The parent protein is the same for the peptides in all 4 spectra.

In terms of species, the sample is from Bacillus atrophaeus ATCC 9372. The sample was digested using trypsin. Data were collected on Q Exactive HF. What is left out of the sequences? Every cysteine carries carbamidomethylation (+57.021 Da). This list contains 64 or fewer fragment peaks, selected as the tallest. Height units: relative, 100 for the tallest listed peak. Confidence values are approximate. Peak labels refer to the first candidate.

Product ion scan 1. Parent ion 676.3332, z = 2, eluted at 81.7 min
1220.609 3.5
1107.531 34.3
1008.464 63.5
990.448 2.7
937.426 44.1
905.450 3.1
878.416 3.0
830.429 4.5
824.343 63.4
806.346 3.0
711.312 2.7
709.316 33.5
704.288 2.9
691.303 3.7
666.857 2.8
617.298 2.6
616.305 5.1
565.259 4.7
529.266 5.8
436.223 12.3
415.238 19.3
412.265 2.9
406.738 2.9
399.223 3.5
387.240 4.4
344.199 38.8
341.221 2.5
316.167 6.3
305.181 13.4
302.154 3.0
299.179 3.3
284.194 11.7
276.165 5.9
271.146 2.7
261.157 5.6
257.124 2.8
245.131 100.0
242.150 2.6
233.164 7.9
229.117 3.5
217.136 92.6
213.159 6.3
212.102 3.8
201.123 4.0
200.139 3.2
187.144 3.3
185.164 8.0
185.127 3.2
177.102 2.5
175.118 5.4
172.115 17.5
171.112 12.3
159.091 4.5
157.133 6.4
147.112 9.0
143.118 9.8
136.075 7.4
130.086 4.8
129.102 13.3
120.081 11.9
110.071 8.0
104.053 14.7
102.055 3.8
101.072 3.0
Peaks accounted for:
- 147.112: y1 +K
- 305.181: y3 +SA
- 436.223: y4 +M
- 565.259: y5 +E
- 709.316: y7 +GS
- 824.343: y8 +D
- 937.426: y9 +I
- 1008.464: y10 +A
- 1107.531: y11 +V
- 1220.609: y12 +L
- 245.131: b2 +ML
- 344.199: b3 +V
- 415.238: b4 +A
- 129.102: y1-H2O
- 130.086: y1-NH3
- 200.139: y2-H2O
- 201.123: y2-NH3
- 691.303: y7-H2O
- 990.448: y10-H2O
- 217.136: a2
- 387.240: a4
- 143.118: internal VA-CO
- 157.133: internal AI-CO
- 171.112: internal VA
- 185.127: internal AI
- 185.164: internal LV-CO
- 213.159: internal LV
- 229.117: internal ID
- 284.194: internal LVA
- 399.223: internal VAID
- 102.055: immonium E
- 104.053: immonium M
Proposed sequence: MLVAIDGSEMSAK
Conf.: firm

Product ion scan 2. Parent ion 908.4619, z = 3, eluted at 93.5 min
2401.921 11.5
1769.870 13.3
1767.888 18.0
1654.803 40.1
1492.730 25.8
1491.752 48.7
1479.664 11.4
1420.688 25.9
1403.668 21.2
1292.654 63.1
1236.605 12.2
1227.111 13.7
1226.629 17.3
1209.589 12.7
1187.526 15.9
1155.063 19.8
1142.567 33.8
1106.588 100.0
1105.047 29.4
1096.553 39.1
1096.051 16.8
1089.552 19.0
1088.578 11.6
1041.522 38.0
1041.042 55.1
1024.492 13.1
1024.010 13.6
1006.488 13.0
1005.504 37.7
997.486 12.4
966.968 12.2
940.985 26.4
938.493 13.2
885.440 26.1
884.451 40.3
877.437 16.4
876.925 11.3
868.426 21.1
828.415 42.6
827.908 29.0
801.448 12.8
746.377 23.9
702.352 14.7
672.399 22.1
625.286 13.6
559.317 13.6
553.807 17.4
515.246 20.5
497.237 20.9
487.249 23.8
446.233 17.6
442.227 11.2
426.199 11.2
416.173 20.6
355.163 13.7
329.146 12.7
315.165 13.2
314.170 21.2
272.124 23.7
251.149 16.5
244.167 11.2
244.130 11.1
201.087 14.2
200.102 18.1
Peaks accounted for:
- 446.233: y4
- 559.317: y5 +L
- 672.399: y6 +I
- 801.448: y7 +E
- 938.493: y8 +H
- 1106.588: y10 +PA
- 553.807: y10++
- 1292.654: y12 +GE
- 1420.688: y13 +Q
- 1491.752: y14 +A
- 746.377: y14++
- 1654.803: y15 +Y
- 827.908: y15++
- 1767.888: y16 +I
- 884.451: y16++
- 940.985: y17++ +I
- 1005.504: y18++ +E
- 1041.042: y19++ +A
- 1105.047: y20++ +Q
- 1226.629: y23++ +SGV
- 272.124: b3 +AAE
- 416.173: b5 +SG
- 515.246: b6 +V
- 315.165: y3-NH3
- 1088.578: y10-H2O
- 1089.552: y10-NH3
- 1403.668: y13-NH3
- 702.352: y13-NH3++
- 1096.051: y20-H2O++
- 1096.553: y20-NH3++
- 497.237: b6-H2O
- 625.286: b7-H2O
- 244.130: a3
- 487.249: a6
- 200.102: internal QA
- 201.087: internal AE
- 314.170: internal AEI
- 329.146: internal QAE
- 442.227: internal QAEI
- 828.415: y15++ isotope
Proposed sequence: AAESGVQAEIIYAQGEPAHEILNNAK
Conf.: firm

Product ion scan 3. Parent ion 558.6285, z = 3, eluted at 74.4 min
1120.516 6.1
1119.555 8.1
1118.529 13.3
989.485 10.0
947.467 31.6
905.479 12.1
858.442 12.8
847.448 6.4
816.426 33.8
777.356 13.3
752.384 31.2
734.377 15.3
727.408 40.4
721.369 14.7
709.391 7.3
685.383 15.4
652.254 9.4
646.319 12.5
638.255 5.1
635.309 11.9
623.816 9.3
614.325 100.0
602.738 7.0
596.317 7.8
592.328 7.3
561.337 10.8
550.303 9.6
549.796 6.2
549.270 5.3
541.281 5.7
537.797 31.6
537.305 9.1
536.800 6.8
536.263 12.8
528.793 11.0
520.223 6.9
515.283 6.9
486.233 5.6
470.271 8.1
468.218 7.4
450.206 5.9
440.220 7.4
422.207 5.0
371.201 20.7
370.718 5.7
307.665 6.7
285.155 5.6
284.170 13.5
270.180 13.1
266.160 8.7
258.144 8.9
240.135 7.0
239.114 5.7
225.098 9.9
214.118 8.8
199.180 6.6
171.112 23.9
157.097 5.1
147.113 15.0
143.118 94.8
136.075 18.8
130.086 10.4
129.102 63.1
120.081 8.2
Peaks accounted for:
- 147.113: y1 +K
- 284.170: y2 +H
- 371.201: y3 +S
- 470.271: y4 +V
- 614.325: y6 +GS
- 307.665: y6++
- 727.408: y7 +L
- 858.442: y8 +M
- 989.485: y9 +M
- 1118.529: y10 +E
- 623.816: y11++ +K
- 752.384: y14++ +SGL
- 171.112: b2 +GI
- 258.144: b3 +S
- 685.383: b7
- 816.426: b8 +M
- 947.467: b9 +M
- 129.102: y1-H2O
- 130.086: y1-NH3
- 266.160: y2-H2O
- 596.317: y6-H2O
- 709.391: y7-H2O
- 240.135: b3-H2O
- 143.118: a2
- 225.098: internal SH
- 520.223: internal KEMM
Proposed sequence: GISGLKEMMLGSVSHK
Conf.: firm

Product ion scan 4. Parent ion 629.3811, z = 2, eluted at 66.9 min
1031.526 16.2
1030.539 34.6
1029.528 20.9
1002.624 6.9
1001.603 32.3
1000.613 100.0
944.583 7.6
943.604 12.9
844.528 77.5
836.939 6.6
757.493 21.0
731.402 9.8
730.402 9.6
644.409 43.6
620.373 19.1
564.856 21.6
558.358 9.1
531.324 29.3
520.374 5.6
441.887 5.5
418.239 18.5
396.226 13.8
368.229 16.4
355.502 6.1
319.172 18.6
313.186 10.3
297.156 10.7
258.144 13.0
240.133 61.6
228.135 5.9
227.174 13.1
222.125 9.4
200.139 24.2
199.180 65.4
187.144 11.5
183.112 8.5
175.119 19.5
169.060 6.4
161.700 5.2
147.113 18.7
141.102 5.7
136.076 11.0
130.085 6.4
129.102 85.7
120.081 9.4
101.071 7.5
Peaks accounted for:
- 175.119: y1 +R
- 319.172: y3 +GS
- 418.239: y4 +V
- 531.324: y5 +I
- 644.409: y6 +I
- 757.493: y7 +L
- 844.528: y8 +S
- 943.604: y9 +V
- 1000.613: y10 +G
- 564.856: y11++ +K
- 258.144: b2 +EK
- 240.133: b2-H2O
- 297.156: b3-H2O
- 396.226: b4-H2O
- 620.373: prec-H2O++
- 199.180: internal LI-CO
- 227.174: internal LI
Proposed sequence: EKGVSLIIVGSR
Conf.: firm

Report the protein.
Universal stress protein (BATR1942_17650, A0ABM5M2S6).

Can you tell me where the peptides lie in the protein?
MLVAIDGSEMSAK (5-17), AAESGVQAEIIYAQGEPAHEILNNAK (82-107), EKGVSLIIVGSR (108-119), GISGLKEMMLGSVSHK (120-135).

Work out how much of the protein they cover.
In residues: 67 of 148, or 45%.